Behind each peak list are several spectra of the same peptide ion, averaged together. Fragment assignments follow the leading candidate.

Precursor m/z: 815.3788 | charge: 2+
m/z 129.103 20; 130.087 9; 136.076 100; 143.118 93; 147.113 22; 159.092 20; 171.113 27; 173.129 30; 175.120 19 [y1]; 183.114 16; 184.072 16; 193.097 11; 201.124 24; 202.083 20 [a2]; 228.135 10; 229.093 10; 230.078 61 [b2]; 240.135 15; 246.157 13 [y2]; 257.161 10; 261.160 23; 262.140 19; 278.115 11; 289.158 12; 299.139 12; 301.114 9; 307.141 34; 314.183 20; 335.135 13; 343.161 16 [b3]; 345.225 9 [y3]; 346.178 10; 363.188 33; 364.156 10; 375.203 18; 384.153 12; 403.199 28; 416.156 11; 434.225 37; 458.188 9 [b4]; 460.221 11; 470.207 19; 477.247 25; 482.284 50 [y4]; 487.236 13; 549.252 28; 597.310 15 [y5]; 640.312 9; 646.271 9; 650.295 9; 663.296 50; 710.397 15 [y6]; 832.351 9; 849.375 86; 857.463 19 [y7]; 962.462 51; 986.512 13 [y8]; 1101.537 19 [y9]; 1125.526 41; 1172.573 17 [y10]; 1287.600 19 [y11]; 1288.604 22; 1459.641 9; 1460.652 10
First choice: NDLDADEFLDHVAR [very strong]
Modifications: none; Calculated monoisotopic mass: 1628.7431 Da; Bond coverage: 12 of 13
Probably co-isolated: GLGGGYYLWNDATDK, charge 2, m/z 815.38; its peaks: y1 147.113, b2 171.113, b3 228.135, y2 262.140, y3 363.188, y4 434.225, y5 549.252, y6 663.296, y7 849.375, y8 962.462, y9 1125.526, y10 1288.604, y13 1459.641

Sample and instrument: The specimen is from Escherichia coli. MS/MS fragmentation: HCD.